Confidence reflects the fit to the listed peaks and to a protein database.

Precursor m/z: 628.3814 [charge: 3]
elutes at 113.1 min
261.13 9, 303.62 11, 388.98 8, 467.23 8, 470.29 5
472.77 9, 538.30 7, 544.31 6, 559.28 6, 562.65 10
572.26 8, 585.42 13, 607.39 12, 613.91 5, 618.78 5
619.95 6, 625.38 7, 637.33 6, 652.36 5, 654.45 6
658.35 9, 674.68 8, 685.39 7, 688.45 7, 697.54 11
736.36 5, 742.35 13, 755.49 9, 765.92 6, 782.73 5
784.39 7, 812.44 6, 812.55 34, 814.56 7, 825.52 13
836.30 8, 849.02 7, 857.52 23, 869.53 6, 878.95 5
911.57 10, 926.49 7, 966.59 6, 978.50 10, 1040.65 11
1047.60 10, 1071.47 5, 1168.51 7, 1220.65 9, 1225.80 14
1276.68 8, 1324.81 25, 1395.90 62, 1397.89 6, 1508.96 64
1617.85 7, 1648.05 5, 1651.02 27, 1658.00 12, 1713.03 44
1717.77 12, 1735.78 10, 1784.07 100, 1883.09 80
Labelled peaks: b6 559.28; y5 585.42; b7 658.35; y7 812.55; y9 1040.65; y11 1225.80; y13 1395.90; y14 1508.96; y16 1713.03; y17 1784.07
Proposed peptide: VAGM[Oxidation]LAVGKEVNLVLLLK (highly likely, 90%)
PTMs: oxidation on M4; Theoretical neutral mass: 1882.1325 Da; Mass error: -5.4 ppm; Bond coverage: 9 of 17; From protein: Protein-glutamine gamma-glutamyltransferase E (TGM3, Q08188); Location: 489-506; Taxon: Homo sapiens; Residues whose order the peaks leave open: G3-M4, G8-K9, E10-V11, N12-L13, V14-K18

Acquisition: The biological material was derived from Homo sapiens. Sample details: material: esophageal biopsy. The digestion used trypsin. Data acquired on timsTOF Pro 2.